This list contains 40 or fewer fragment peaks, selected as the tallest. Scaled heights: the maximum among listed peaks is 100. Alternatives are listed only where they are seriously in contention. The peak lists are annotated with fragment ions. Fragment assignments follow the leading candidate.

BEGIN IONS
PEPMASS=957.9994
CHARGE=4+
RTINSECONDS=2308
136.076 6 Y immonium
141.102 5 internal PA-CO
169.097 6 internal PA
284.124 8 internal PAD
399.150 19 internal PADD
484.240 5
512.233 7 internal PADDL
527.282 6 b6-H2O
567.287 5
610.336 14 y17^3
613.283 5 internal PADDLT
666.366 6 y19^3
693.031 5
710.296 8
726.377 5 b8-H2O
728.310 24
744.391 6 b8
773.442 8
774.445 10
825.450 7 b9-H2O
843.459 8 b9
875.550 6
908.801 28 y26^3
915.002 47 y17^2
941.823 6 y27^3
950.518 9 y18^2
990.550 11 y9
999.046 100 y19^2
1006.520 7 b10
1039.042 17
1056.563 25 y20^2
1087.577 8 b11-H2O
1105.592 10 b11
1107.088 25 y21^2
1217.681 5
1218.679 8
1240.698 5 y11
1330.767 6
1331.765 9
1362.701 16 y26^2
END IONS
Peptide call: GSITSVQAVYVPADDLTDPAPATTFAHLDATTVLSRK, 90%
Modified residues: none
Elemental formula: C169H270N44O57
Precursor mass error: +2.7 ppm
Protein: ATP synthase subunit beta (atpD, F0RER9)
Protein's organism: Cellulophaga lytica
Precursor neutral mass: 3827.968 Da
Residues the ladder does not order: G1-A8, P12-L16, P21-A26, H27-L28, D29-K37

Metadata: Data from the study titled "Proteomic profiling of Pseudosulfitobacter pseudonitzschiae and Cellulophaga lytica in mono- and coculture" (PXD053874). Species listed for the study: Cellulophaga lytica and Pseudosulfitobacter pseudonitzschiae. Sample conditions: material: cells from agar colonies; medium: RMAR agar (1.2% agar). Protein cleavage by trypsin. Fragmentation was carried out by HCD, with Orbitrap Exploris 480 as the instrument.